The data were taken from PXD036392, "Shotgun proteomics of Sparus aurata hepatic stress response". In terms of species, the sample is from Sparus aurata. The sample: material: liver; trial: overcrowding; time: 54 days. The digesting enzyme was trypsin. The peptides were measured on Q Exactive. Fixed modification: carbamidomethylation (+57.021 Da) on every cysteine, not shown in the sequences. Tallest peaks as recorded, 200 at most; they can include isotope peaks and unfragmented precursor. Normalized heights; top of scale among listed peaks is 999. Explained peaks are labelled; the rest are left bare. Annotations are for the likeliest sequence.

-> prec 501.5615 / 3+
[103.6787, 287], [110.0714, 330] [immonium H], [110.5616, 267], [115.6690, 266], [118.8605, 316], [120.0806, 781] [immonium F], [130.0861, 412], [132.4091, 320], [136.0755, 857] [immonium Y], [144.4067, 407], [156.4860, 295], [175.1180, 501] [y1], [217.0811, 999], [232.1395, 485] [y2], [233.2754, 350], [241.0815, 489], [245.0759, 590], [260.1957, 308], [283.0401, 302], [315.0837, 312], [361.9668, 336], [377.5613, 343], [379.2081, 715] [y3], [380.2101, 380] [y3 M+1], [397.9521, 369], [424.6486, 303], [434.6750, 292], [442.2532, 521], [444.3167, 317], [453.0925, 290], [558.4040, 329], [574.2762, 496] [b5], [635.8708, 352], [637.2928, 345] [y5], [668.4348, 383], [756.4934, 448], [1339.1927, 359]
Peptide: FFHAAYEEEFGR - 0.90
PTMs: none
Calculated monoisotopic mass: 1501.6626 Da
Precursor mass error: +0.0 ppm
Intensity explained: 32%
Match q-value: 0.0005
Protein: Eukaryotic translation initiation factor 3 subunit I (EIF3I, A0A671THB7)
Protein positions: 269-280
Order not fixed by the main ion series: F1-A5, Y6-E7